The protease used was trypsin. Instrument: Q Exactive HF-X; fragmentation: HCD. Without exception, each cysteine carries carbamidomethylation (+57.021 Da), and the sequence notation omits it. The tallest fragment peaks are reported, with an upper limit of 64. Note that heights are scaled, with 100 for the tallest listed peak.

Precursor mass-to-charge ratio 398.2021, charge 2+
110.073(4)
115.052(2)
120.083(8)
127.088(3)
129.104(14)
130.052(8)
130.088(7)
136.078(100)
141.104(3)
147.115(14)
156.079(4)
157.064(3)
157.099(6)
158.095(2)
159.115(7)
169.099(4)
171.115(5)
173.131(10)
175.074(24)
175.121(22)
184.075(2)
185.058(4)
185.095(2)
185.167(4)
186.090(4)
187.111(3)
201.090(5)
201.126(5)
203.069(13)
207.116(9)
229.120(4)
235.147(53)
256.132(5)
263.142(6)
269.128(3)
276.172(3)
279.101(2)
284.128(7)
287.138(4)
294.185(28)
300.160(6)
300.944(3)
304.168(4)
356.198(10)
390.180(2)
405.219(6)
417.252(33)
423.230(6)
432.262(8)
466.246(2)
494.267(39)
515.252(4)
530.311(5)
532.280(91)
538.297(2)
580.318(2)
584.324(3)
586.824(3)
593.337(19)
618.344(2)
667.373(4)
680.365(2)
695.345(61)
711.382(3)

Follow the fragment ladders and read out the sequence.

A neutral mass of 794.390 Da follows from the precursor at m/z 398.2021 with charge 2+.

Reading the y ions from the C-terminus, with water plus a proton (19.018) as the start:
y1 147.115: +128.097 = K
y2 294.185: +147.070 = F
y3 423.230: +129.045 = E
y4 494.267: +71.037 = A
y5 593.337: +99.070 = V
y6 680.365: +87.028 = S
Step from the last y ion to MH+: 115.03 = D

The match is the peptide DSVAEFK. Its calculated mass is 794.381 Da.

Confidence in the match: 0.99
Annotated peaks: 494.267: y4 | 294.185: y2 | 175.074: a2 | 593.337: y5 | 147.115: y1 | 129.104: y1-H2O | 203.069: b2 | 120.083: imm(F) | 284.128: b3-H2O | 130.088: y1-NH3 | 405.219: y3-H2O | 423.230: y3 | 300.160: internal VAE | 185.058: b2-H2O | 276.172: y2-H2O | 680.365: y6